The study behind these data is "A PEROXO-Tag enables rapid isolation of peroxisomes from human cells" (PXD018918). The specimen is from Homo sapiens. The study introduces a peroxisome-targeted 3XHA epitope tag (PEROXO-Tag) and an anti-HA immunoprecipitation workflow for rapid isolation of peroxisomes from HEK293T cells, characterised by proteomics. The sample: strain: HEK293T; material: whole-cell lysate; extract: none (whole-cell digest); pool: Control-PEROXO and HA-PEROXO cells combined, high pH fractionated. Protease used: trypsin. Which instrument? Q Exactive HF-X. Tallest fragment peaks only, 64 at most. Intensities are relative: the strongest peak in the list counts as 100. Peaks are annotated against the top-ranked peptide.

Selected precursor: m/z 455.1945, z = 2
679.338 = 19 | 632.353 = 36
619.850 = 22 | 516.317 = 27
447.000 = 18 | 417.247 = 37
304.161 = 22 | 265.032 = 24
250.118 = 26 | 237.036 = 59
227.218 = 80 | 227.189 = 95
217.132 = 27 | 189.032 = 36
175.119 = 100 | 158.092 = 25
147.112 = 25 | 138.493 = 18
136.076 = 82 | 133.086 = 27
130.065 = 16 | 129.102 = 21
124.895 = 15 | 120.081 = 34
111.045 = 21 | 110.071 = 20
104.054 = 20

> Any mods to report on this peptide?
Yes. To be listed: methylthio (MMTS) blocking on C2.

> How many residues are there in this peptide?
Length: 7 residues.

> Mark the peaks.
175.12  y1
304.16  y2
417.25  y3
516.32  y4
265.03  b2
158.09  y1-17
237.04  a2

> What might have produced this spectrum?
DC(+45.99)EVIER 99%

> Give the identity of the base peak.
The m/z 175.119 peak is y1, meaning the last residue (R), charge 1+.

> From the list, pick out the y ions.
y1, y2, y3 and y4.

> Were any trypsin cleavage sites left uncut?
Missed sites: 0.